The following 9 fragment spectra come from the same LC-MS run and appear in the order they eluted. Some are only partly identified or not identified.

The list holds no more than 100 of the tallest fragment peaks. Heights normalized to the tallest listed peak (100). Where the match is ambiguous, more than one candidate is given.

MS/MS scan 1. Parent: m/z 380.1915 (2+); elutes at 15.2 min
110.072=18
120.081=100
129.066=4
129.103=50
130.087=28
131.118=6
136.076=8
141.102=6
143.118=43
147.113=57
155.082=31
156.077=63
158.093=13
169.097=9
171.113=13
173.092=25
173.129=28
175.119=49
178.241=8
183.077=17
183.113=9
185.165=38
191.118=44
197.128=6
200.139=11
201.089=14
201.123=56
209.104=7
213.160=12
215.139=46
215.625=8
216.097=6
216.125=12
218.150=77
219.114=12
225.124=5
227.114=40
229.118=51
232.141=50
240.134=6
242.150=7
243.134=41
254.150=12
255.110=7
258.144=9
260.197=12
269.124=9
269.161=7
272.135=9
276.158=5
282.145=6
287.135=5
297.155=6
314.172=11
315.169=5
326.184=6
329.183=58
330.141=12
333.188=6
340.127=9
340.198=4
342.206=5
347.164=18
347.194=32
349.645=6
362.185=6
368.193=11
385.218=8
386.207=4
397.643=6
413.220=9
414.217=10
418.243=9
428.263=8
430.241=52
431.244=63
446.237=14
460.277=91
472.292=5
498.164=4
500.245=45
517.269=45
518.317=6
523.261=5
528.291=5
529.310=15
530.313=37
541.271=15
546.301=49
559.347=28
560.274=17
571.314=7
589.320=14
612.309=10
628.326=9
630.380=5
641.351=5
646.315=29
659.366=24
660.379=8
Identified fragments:
110.072,immonium H
120.081,immonium F
156.077,y1
191.118,a2
209.104,y2-H2O
219.114,b2
227.114,y2
326.184,y3
523.261,y6-H2O
541.271,y6
612.309,y7
Interpretation: FAGGTVAH
How sure: fair, 70%
Precursor neutral mass: 758.368 Da

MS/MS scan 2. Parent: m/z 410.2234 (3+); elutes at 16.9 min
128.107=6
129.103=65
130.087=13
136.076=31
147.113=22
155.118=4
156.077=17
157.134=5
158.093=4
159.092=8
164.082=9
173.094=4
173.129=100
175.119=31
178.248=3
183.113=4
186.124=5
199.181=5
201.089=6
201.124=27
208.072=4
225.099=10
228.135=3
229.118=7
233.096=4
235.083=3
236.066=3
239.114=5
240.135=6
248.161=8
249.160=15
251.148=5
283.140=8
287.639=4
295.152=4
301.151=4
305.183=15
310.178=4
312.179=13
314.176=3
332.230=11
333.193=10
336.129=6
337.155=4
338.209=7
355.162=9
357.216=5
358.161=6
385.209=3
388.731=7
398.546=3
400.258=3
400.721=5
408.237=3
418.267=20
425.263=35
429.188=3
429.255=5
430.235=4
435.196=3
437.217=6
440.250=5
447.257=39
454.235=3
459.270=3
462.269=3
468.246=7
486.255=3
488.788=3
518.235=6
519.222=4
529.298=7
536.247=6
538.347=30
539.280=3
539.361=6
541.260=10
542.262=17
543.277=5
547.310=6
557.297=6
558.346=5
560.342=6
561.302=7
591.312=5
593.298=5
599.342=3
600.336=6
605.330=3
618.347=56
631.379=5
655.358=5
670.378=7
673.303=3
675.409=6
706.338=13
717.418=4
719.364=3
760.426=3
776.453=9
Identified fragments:
158.093,y1-NH3
175.119,y1
225.099,a2
235.083,b2-H2O
236.066,b2-NH3
295.152,y2-NH3
312.179,y2
336.129,b3-H2O
337.155,b6-H2O++
338.209,y5++
388.731,y6++
408.237,y3-NH3
425.263,y3
429.255,y7-H2O++
435.196,b4-H2O
488.788,y8++
536.247,b5-H2O
538.347,y4
673.303,b6-H2O
675.409,y5
776.453,y6
Interpretation: N(+0.98)HTVTHLLHR
How sure: firm, 98%
Share of listed intensity explained: 20%
Precursor neutral mass: 1227.648 Da
Order not fixed by the main ion series: N1-H2, T3-V4

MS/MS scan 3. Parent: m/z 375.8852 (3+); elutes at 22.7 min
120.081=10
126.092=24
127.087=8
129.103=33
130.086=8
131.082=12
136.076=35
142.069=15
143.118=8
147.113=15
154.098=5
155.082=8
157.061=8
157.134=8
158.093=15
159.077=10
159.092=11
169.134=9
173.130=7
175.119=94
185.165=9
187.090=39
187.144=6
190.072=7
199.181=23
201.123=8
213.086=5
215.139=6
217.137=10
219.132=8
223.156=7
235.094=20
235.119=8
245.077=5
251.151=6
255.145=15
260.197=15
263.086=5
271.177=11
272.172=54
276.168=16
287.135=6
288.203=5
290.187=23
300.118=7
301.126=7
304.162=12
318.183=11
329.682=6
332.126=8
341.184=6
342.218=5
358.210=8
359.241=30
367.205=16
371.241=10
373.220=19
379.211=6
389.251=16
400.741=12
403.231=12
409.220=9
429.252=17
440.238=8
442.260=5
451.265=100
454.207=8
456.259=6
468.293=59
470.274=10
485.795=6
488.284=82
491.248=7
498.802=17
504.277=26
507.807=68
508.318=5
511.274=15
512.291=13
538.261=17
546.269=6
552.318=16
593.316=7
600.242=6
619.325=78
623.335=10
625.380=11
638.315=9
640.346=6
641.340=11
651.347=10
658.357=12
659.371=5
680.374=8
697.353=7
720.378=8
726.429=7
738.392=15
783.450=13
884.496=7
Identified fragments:
120.081,immonium F
126.092,immonium K(ac)-NH3
143.118,immonium K(ac)
158.093,y1-NH3
175.119,y1
255.145,y2-NH3
272.172,y2
276.168,b2
329.682,b5++
371.241,y3
429.252,b3-NH3
451.265,y4-NH3
468.293,y4
640.346,b5-H2O
658.357,b5
680.374,y6
Interpretation: KFK(+42.01)PDPVPR
How sure: fair, 75%
Also possible: K(+42.01)FKPDPVPR [speculative, 15%]
Precursor neutral mass: 1124.634 Da

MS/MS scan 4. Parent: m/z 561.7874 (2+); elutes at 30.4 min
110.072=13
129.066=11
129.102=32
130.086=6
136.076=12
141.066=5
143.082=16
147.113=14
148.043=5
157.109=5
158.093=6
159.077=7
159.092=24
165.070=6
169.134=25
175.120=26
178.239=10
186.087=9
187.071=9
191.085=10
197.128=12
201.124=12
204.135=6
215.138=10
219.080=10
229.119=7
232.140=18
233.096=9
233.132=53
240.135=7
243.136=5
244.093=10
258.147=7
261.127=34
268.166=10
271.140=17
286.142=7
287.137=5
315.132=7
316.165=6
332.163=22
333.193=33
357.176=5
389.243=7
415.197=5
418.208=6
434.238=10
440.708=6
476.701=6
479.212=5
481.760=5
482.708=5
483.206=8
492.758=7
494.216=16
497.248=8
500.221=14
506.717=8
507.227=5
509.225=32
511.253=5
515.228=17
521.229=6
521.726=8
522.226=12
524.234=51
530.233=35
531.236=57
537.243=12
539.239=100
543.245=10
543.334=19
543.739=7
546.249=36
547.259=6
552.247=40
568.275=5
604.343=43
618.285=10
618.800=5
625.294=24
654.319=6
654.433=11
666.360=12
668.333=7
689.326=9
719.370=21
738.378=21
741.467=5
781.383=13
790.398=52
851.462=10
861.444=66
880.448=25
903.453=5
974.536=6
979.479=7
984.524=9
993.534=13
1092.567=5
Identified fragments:
157.109,y1-H2O
158.093,y1-NH3
175.120,y1
197.128,b2-CH4SO
232.140,y2
233.132,a2
244.093,int(ADG)
261.127,b2
268.166,b3-CH4SO
286.142,int(DGL)
315.132,int(AADG)
316.165,y3-NH3
332.163,b3
333.193,y3
357.176,int(ADGL)
434.238,y4
500.221,b5-H2O
511.253,b6-CH4SO
604.343,y6
719.370,y7
790.398,y8
861.444,y9
974.536,y10
Interpretation: M(+15.99)LAADGLTTGR picked at isotope +1
How sure: firm, 99%
Share of listed intensity explained: 31%
Precursor neutral mass: 1121.560 Da (M+1 peak)
Order not fixed by the main ion series: G6-L7

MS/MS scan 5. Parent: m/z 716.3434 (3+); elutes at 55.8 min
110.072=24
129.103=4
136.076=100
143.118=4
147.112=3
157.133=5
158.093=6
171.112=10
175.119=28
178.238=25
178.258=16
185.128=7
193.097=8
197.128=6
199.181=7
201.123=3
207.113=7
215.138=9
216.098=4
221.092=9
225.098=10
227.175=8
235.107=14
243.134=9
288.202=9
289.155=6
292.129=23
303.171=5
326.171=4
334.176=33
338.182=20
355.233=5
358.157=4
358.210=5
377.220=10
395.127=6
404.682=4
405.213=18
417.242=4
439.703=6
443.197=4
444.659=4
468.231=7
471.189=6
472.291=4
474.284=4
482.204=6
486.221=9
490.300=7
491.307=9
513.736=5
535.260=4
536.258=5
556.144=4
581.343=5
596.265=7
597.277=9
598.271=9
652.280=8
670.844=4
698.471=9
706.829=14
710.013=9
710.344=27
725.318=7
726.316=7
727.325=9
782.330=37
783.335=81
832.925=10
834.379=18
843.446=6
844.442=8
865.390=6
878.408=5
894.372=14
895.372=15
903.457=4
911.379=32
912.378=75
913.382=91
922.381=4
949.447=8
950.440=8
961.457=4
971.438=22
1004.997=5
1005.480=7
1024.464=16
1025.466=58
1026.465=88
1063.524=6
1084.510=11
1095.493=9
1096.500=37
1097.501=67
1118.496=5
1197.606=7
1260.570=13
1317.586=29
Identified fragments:
110.072,immonium H
158.093,y1-NH3
175.119,y1
225.098,b2
288.202,y2
417.242,y3
439.703,b8++
482.204,b4
486.221,y7++
710.013,p-H2O+++
710.344,p-NH3+++
832.925,y14++
834.379,y6
865.390,b15++
878.408,b8
949.447,b9
971.438,y7
1004.997,y17++
1084.510,y8
1197.606,y9
Interpretation: HSQEPVEAALLHC(+57.02)QEELR picked at isotope +1
How sure: fair, 80%
Precursor neutral mass: 2146.008 Da (M+1 peak)

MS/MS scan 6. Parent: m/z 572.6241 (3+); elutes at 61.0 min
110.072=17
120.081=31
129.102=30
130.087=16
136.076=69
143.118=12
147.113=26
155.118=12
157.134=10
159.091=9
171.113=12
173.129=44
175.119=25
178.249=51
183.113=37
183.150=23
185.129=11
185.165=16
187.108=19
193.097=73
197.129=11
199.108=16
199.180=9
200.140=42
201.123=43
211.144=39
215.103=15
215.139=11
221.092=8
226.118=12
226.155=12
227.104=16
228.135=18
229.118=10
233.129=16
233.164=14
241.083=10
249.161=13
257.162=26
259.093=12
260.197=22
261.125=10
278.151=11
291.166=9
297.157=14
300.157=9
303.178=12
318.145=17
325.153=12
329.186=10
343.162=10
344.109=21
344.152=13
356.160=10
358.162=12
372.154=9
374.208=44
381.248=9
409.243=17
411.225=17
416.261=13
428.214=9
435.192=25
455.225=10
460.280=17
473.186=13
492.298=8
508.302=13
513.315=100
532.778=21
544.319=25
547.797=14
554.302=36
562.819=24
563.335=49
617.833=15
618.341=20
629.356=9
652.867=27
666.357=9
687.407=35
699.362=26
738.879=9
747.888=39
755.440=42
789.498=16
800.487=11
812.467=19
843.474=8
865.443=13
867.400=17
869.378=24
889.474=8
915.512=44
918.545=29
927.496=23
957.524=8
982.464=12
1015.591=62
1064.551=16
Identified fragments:
110.072,immonium H
136.076,immonium Y
175.119,y1
193.097,a2
221.092,b2
257.162,y5++
300.157,int(GEI)
303.178,y3
318.145,b3
381.248,int(IPLG)
416.261,y4
513.315,y5
532.778,y10++
617.833,y12++
699.362,y13++
738.879,y14-H2O++
747.888,y14++
755.440,y7
812.467,y8
927.496,y9
1064.551,y10
Interpretation: GYPYGLHDGEIPLGAR picked at isotope +1
How sure: firm, 99%
Share of listed intensity explained: 28%
Precursor neutral mass: 1714.850 Da (M+1 peak)
Order not fixed by the main ion series: G1-Y2, G5-L6, E10-I11, G14-A15

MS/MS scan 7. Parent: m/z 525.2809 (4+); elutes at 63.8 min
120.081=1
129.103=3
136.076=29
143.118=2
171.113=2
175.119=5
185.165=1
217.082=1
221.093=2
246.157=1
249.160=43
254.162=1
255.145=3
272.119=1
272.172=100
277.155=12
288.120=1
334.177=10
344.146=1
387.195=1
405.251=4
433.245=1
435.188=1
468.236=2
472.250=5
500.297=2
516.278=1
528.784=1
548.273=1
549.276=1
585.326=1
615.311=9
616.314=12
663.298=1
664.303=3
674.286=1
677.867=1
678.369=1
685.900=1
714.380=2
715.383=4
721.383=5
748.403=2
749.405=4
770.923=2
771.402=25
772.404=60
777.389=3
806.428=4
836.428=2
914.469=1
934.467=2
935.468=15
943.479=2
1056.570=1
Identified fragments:
136.076,immonium Y
143.118,a2
171.113,b2
175.119,y1
217.082,int(SE)
221.093,int(GY)
254.162,y2-H2O
255.145,y2-NH3
272.172,y2
288.120,int(SEA)
528.784,y9++
585.326,y10++
677.867,y12++
678.369,y12++ iso1
721.383,y13++
749.405,y6
770.923,y14++
914.469,y17++
943.479,y8
1056.570,y9
Interpretation: VAVSEAVSNAIIHGYEGKPR picked at isotope +1
How sure: good, 90%
Share of listed intensity explained: 41%
Precursor neutral mass: 2097.094 Da (M+1 peak)
Order not fixed by the main ion series: V1-A2, S4-A6, N9-A10, H13-G14, Y15-K18

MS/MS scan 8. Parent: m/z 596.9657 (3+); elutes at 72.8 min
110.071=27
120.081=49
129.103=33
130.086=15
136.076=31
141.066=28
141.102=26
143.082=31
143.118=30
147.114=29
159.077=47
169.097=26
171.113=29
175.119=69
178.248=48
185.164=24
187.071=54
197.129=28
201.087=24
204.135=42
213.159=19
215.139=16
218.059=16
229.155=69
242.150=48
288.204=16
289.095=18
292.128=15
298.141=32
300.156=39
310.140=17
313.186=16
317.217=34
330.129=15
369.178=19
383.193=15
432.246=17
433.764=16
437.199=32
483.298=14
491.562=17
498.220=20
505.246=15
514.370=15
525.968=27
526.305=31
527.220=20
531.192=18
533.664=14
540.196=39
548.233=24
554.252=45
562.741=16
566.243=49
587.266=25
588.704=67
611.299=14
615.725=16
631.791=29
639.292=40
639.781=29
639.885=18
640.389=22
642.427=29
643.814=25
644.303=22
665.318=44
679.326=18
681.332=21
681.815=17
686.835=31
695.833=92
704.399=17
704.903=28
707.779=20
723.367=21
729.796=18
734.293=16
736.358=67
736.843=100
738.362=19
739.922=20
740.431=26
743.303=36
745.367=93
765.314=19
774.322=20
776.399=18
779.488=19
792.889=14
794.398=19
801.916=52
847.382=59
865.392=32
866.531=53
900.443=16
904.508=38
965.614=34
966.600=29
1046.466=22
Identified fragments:
110.071,immonium H
129.103,y1-H2O
130.086,y1-NH3
147.114,y1
159.077,a2
187.071,b2
204.135,y2
300.156,b3
317.217,y3
432.246,y4
639.292,y12++
679.326,b13++
686.835,y13-H2O++
695.833,y13++
736.358,y14-H2O++
736.843,b14++
745.367,y14++
801.916,y15++
Interpretation: GEIVLGTVQGDLHDIGK plus a calcium ion in place of two protons (+37.947 Da), site not determined
How sure: good, 90%
Precursor neutral mass: 1787.875 Da

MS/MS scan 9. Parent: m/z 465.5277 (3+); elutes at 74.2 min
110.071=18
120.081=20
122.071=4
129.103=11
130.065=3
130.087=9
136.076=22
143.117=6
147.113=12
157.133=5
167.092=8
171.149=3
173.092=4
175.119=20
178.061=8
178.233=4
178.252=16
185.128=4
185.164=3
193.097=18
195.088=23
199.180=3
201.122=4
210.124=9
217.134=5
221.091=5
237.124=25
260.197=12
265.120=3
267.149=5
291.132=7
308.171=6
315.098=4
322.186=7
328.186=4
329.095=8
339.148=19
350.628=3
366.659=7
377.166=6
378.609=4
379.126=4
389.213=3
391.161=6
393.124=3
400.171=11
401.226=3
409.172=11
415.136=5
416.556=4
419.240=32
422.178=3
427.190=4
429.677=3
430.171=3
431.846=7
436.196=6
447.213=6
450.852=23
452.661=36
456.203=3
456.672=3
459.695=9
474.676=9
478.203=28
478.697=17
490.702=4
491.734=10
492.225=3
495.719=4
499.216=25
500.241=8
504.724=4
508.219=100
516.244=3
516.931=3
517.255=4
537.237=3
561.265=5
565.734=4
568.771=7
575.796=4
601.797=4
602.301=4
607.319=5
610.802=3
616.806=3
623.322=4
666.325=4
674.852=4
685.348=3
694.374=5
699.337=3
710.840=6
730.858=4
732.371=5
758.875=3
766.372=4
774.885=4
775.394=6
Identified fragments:
120.081,immonium F
136.076,immonium Y
175.119,y1
210.124,y3++
237.124,a2
265.120,b2
322.186,y2
339.148,y9+++
419.240,y3
422.178,y7-H2O++
431.846,y11+++
459.695,y8++
499.216,y9-H2O++
508.219,y9++
565.734,y10++
623.322,y5
694.374,y6
Interpretation: TYDPGEAGFPFR and a calcium ion in place of two protons (+37.947 Da), position not fixed by the fragments
How sure: good, 90%
Precursor neutral mass: 1393.561 Da

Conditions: organism=Moorella thermoacetica ATCC 39073. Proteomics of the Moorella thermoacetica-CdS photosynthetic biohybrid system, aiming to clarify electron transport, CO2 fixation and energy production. Proteins extracted with 1% SDS and 8 M urea, sonicated, trypsin digested, C18 spin column cleanup; EASY-nano-LC 1200 coupled to Orbitrap Fusion Lumos, DDA, label-free. Sample conditions: strain: ATCC 39073. The digesting enzyme was trypsin. The measurements used Orbitrap Fusion Lumos as the mass spectrometer and HCD for fragmentation.